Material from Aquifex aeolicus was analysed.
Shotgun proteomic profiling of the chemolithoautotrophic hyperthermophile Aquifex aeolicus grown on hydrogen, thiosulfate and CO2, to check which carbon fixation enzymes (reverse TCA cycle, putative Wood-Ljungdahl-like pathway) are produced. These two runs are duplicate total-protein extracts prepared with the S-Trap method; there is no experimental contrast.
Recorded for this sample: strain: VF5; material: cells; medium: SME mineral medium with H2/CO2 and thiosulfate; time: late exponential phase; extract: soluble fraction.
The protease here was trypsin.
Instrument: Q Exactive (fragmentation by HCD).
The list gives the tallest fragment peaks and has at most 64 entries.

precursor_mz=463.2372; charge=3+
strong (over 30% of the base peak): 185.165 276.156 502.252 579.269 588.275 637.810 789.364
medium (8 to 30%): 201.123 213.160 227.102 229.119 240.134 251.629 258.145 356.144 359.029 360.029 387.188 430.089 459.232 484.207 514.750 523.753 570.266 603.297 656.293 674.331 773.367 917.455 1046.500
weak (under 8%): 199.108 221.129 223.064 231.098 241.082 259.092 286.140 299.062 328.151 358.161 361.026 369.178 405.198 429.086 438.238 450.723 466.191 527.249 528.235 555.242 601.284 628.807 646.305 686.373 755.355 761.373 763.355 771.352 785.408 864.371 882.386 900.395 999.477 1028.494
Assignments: y2 +EK (276.16); y3 +E (405.20); y4 +P (502.25); y4^2 (251.63); y5 +T (603.30); y6 +A (674.33); y7 +D (789.36); y8 +K (917.46); y8^2 (459.23); y9 +E (1046.50); y9^2 (523.75); y10^2 +E (588.28); y11^2 +V (637.81); b2 +IV (213.16); b7 (785.41); y2-H2O (258.15); y3-H2O (387.19); y7-H2O (771.35); y8-NH3^2 (450.72); y9-H2O (1028.49); y9-H2O^2 (514.75); y10-H2O^2 (579.27); y11-H2O^2 (628.81); a2 (185.17); int. TP (199.11); int. VE-CO (201.12); int. PE (227.10); int. VE (229.12); int. EE-CO (231.10); int. EE-H2O (241.08); int. EE (259.09); int. TPE (328.15); int. PEE (356.14); int. VEE (358.16)
Candidates, best first: {"IVEEKDATPEEK": 0.99}
Modified residues: none; Calculated monoisotopic mass: 1386.6878 Da; Error: +1.4 ppm; Share of listed intensity explained: 79%; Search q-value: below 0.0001; Protein: Bifunctional protein GlmU (glmU, O66863); Organism: Aquifex aeolicus; Precursor neutral mass: 1386.690 Da; Residues the ladder does not order: E11-K12